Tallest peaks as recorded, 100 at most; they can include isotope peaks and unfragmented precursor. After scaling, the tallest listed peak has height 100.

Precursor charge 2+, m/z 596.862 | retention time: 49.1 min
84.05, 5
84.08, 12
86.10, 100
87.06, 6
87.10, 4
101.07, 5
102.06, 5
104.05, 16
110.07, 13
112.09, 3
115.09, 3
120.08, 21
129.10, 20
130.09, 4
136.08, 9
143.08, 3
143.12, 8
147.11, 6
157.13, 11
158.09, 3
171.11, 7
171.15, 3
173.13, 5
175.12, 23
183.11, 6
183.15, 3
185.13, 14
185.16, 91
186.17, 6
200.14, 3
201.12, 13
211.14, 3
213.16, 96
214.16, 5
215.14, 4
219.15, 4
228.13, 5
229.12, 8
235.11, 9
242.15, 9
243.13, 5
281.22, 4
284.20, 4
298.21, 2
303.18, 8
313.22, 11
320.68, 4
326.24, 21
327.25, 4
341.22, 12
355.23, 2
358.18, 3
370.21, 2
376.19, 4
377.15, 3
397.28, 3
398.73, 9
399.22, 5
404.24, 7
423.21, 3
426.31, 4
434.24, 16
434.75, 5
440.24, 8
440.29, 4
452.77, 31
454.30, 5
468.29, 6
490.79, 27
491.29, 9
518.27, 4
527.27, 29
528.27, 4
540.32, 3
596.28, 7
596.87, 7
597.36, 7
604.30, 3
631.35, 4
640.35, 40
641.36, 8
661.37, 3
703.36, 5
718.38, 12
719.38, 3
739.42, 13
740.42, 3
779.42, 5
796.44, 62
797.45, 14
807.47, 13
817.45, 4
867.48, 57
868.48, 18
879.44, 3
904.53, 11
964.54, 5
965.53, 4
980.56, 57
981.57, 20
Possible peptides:
  LVLAGVLSHQR 99%
Formula: C53H93N17O14 | Explained intensity: 73% | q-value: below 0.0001 | Protein's organism: Myxococcus xanthus | Observed mass: 1191.709 Da | Residues whose order the peaks leave open: none
Fragment assignments:
86.10	Imm-L/I
213.16	b2+
185.16	a2+
796.44	y7+
867.48	y8+
980.56	y9+
640.35	y5+
527.27	y4+
490.79	y9++
175.12	y1+
326.24	b3+
981.57	y9+ isotope
868.48	y8+ isotope
434.24	y8++
185.13	int(LA)
797.45	y7+ isotope
110.07	Imm-H
739.42	y6+
201.12	int(LS)
341.22	int(VLAG)
157.13	int(LA-CO)
242.15	int(LAG)
398.73	y7++
491.29	y9++ isotope
303.18	y2+
440.24	y3+
641.36	y5+ isotope
186.17	a2+ isotope
183.11	int(LS-H2O)
454.30	b5+
399.22	y7++ isotope
228.13	int(AGV)
779.42	y7-NH3+
84.05	Imm-Q-NH3
434.75	y8++ isotope
214.16	b2+ isotope
173.13	int(LS-CO)
101.07	Imm-Q
528.27	y4+ isotope
284.20	int(VLA)
426.31	a5+
327.25	b3+ isotope
87.10	Imm-L/I isotope
320.68	y5++
540.32	y10++
740.42	y6+ isotope
423.21	y3-NH3+
397.28	b4+
112.09	Imm-R-NH3
158.09	y1-NH3+
370.21	y6++

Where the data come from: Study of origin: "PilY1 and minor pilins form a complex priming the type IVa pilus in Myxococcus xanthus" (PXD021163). The sample originates from Myxococcus xanthus DK 1622. Recorded for this sample: strain: DK1622 derivative. Proteins were cut into peptides with trypsin. Run on Q Exactive.